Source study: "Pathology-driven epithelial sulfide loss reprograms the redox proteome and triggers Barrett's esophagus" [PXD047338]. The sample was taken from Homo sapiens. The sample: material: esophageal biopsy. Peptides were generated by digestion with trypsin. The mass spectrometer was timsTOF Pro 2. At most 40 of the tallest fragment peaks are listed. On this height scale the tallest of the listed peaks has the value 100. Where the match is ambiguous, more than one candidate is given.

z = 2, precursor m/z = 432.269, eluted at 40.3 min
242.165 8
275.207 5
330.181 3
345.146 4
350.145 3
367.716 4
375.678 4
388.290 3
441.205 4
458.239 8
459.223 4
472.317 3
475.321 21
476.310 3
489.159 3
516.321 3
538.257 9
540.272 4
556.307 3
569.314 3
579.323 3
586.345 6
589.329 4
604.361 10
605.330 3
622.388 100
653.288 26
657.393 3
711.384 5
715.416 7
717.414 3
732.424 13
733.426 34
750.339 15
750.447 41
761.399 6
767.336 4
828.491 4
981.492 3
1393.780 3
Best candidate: LQFSLKK
Est. probability: 99%
Also possible: none
Mods: none; Calculated monoisotopic mass: 862.5276 Da; Cleavages seen: 5 of 6; Protein: Transcription factor BTF3 (BTF3, P20290); Location: 88-94; Precursor neutral mass: 862.523 Da; Order not shown by the fragments: none
Fragment ions:
- y2, 275.21
- y3, 388.29
- b4-H2O, 458.24
- b4-NH3, 459.22
- y4, 475.32
- b5, 589.33
- y5, 622.39
- y6-NH3, 733.43
- y6, 750.45